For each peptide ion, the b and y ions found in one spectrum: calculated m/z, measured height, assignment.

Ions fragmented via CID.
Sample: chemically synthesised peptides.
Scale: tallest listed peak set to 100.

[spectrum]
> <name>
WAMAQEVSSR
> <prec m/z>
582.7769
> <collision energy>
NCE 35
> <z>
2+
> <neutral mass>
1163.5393
Peak m/z | rel_int | Annotation
:--- | :--- | :---
175.119 | 2 | y1
258.124 | 39 | b2
262.151 | 8 | y2
349.183 | 33 | y3
353.180 | 2 | y6(2+)
389.164 | 21 | b3
448.251 | 20 | y4
454.219 | 13 | y8(2+)
460.201 | 15 | b4
489.737 | 3 | y9(2+)
577.294 | 20 | y5
588.260 | 2 | b5
705.353 | 51 | y6
717.302 | 7 | b6
776.390 | 67 | y7
816.371 | 15 | b7
903.403 | 3 | b8
907.430 | 100 | y8
978.467 | 13 | y9

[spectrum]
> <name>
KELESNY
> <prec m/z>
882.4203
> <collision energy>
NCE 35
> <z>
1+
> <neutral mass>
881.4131
Peak m/z | rel_int | Annotation
:--- | :--- | :---
258.145 | 14 | b2
296.124 | 4 | y2
371.229 | 28 | b3
383.156 | 16 | y3
500.271 | 59 | b4
512.199 | 6 | y4
587.304 | 50 | b5
625.283 | 36 | y5
701.346 | 100 | b6
754.325 | 13 | y6

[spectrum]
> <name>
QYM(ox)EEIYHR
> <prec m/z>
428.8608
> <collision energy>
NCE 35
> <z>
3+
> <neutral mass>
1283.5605
Peak m/z | rel_int | Annotation
:--- | :--- | :---
156.593 | 8 | y2(2+)
175.119 | 14 | y1
238.124 | 29 | y3(2+)
292.129 | 4 | b2
294.666 | 53 | y4(2+)
312.178 | 31 | y2
359.188 | 63 | y5(2+)
475.241 | 82 | y3
497.227 | 100 | y7(2+)
555.732 | 4 | b8(2+)
568.207 | 6 | b4
578.758 | 16 | y8(2+)
588.325 | 18 | y4
697.250 | 10 | b5
717.368 | 2 | y5